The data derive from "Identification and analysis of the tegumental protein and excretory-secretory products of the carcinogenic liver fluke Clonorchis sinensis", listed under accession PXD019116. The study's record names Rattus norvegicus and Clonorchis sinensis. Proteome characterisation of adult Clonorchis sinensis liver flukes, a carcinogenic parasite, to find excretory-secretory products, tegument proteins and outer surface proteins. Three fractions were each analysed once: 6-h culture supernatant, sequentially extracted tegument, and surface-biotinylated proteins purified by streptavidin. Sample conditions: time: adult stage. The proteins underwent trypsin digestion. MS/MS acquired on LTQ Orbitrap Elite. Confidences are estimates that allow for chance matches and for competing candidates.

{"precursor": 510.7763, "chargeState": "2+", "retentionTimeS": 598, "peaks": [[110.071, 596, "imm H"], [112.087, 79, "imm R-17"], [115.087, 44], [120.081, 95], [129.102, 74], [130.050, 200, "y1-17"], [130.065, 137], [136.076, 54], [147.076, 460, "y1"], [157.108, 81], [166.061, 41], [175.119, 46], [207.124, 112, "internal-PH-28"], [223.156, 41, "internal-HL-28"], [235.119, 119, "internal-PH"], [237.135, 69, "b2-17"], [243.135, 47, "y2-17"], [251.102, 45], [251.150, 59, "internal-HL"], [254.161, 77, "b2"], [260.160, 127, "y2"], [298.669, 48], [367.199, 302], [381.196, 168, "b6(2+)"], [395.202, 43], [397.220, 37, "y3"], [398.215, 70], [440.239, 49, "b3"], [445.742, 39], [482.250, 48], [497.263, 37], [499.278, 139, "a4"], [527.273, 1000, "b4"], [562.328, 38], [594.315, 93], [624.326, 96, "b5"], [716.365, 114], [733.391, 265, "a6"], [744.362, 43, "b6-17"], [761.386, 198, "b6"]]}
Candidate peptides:
- RPWSPHLQ (99%)
Mods: none; Molecular formula: C47H69N15O11; Calculated mass: 1019.5301 Da; Precursor error: +7.8 ppm; Matched intensity: 73%; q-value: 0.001; Protein match: Succinate dehydrogenase (Ubiquinone) cytochrome b subunit (CLF_105910, G7YEE0); Residues: 76-83; Peptide ends: one end was not made by the enzyme; Stretches of unproven order: R1-P2